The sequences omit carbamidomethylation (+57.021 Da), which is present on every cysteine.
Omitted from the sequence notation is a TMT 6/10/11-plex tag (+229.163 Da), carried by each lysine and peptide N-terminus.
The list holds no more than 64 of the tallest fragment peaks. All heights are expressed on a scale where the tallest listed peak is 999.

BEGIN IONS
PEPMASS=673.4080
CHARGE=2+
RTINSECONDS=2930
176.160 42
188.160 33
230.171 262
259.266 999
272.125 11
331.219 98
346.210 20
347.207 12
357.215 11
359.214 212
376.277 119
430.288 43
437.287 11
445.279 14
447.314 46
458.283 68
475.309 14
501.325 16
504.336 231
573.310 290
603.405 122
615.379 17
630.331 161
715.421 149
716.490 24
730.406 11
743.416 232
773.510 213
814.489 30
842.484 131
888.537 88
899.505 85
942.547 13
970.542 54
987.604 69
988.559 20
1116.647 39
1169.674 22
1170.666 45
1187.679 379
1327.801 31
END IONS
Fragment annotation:
ion	m/z
whole tag	230.171
int(VDG)	272.125
a1	331.219
b1	359.214
y1	376.277
a2	430.288
y2	447.314
b2	458.283
y3	504.336
b3	573.310
y4	603.405
b4	630.331
a5	715.421
y5	716.490
b5	743.416
y6	773.510
a6	814.489
b6	842.484
y7	888.537
b7	899.505
a8	942.547
b8	970.542
y8	987.604
Assignment: EVDGLVGAK, 0.99
PTMs: only the fixed ones
Elemental formula: C54[13C]8H106N12[15N]2O18
Precursor error: -0.3 ppm
Bonds covered: 8 of 8
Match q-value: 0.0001
Precursor neutral mass: 1344.801 Da
Residues the ladder does not order: none

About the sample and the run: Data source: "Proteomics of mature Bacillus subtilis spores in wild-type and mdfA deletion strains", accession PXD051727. Source organism: Bacillus subtilis PY79. The digestion used trypsin. The instrument was Orbitrap Fusion.